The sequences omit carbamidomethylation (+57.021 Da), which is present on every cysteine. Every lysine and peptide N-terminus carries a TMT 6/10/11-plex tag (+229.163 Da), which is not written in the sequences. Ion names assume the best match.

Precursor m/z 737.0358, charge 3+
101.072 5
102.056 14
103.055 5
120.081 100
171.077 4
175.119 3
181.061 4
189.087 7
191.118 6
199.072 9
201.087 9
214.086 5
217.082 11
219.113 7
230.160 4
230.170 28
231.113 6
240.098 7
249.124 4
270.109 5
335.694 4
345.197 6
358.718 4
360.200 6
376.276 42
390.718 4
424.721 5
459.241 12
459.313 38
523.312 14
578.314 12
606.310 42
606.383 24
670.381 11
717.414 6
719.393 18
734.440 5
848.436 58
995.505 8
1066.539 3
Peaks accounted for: {"101.072": "imm(Q)", "102.056": "imm(E)", "120.081": "imm(F)", "189.087": "internal ES-CO", "191.118": "internal FA-CO", "199.072": "internal ES-H2O", "201.087": "internal AE", "217.082": "internal ES", "219.113": "internal FA", "230.170": "cleaved tag", "335.694": "y3(2+)", "345.197": "b1", "376.276": "y1", "459.241": "b2", "459.313": "y2-CH4SO", "523.312": "y2", "578.314": "a3", "606.310": "b3", "606.383": "y3-CH4SO", "670.381": "y3", "719.393": "b4", "734.440": "y4-CH4SO", "848.436": "b5", "995.505": "b6", "1066.539": "b7"}
What it could be:
1. DNFIEFAESEQFM(ox)K: almost certain
Mods: oxidation on M13 | Monoisotopic mass: 2208.0815 Da | Precursor mass error: +1.9 ppm | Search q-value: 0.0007 | Source protein: Kelch-like protein 31 (Klhl31, Q8BWA5)

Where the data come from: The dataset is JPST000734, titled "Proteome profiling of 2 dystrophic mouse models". Species of origin: Mus musculus. Sample details: strain: C57BL/6 background; material: tibialis anterior muscle; health: mixed: healthy and Duchenne muscular dystrophy models; multiplexed genotypes: wild type, mdx, mdx52 (3 mice each); fraction: IEF fraction 17. Proteins were digested with trypsin. Instrument and fragmentation method: Q Exactive, HCD.